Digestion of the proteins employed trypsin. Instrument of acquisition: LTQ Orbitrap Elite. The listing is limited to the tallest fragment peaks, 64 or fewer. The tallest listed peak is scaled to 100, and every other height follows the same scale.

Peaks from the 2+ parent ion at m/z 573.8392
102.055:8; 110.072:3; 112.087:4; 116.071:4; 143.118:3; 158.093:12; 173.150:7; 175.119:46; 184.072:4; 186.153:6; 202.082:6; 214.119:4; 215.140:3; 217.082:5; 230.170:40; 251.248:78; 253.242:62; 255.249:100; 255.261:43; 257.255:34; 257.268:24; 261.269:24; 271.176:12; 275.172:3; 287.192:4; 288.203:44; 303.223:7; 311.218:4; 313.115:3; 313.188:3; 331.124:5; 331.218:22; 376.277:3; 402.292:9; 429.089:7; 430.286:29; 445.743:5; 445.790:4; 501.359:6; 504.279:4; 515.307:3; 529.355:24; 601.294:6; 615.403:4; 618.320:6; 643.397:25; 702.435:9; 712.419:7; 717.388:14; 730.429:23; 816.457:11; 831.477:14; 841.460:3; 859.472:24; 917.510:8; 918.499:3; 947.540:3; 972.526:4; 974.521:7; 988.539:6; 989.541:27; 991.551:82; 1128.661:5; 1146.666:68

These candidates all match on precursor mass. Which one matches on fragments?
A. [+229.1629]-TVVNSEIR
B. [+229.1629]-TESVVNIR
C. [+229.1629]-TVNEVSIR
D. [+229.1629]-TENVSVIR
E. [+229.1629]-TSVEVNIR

Selected: A, [+229.1629]-TVVNSEIR.

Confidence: very strong
What each peak is:
precursor 1146.666
y1 175.119
y2 288.203
cleaved tag 230.170
b2 430.286
b4 643.397
b3 529.355
b6 859.472
b5 730.429
b1 331.218
a6 831.477
y6 717.388
y2-NH3 271.176
y1-NH3 158.093
y7 816.457
a2 402.292
a5 702.435
E immonium 102.055
a1 303.223
b5-H2O 712.419
y5-NH3 601.294
a3 501.359
y5 618.320
int NSE 331.124
y4 504.279
R-NH3 immonium 112.087
a4 615.403
b6-H2O 841.460
int VVN 313.188
int NSE-H2O 313.115